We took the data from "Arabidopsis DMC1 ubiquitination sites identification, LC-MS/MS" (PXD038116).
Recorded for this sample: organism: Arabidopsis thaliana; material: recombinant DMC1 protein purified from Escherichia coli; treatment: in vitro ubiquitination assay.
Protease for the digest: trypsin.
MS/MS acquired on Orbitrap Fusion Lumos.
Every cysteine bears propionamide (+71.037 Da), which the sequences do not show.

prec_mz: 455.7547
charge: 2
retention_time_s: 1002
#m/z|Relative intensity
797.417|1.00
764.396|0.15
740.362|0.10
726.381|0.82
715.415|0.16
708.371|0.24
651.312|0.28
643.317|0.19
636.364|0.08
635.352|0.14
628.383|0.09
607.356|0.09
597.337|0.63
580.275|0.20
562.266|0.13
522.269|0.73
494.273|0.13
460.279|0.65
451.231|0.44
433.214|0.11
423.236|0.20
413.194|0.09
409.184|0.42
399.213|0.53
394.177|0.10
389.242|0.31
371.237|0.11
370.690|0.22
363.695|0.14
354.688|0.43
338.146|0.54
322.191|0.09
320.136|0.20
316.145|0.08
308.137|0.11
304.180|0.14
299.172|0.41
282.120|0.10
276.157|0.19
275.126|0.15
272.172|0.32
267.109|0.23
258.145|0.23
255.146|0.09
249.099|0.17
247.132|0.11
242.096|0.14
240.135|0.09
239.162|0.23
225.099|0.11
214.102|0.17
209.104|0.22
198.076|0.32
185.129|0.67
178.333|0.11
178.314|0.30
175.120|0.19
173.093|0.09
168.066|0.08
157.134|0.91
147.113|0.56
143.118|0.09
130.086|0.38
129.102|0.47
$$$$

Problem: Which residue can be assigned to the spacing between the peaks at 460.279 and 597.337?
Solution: For a gap of 137.058, the match is histidine (H), with residue mass 137.059.

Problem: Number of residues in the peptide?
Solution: Length: 8 residues.

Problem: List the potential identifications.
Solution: LAEHALEK
Conf.: confident

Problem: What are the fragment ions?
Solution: y1-H2O at 129.102, y1-NH3 at 130.086, y1 at 147.113, a2 at 157.134, b2 at 185.129, internal-HA at 209.104, internal-EH-H2O at 249.099, y2-H2O at 258.145, internal-EH at 267.109, y2 at 276.157, y5 2+ at 299.172, internal-AEH-H2O at 320.136, internal-HAL at 322.191, internal-AEH at 338.146, y6-H2O 2+ at 354.688, y6 2+ at 363.695, y3 at 389.242, y7 2+ at 399.213, internal-AEHA at 409.184, a4 at 423.236, b4 at 451.231, y4 at 460.279, a5 at 494.273, b5 at 522.269, y5 at 597.337, a6 at 607.356, b6 at 635.352, y6-H2O at 708.371, y6 at 726.381, b7 at 764.396, y7 at 797.417

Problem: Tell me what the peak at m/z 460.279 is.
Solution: At m/z 460.279: y4, corresponding to the last 4 residues (ALEK), charge 1+.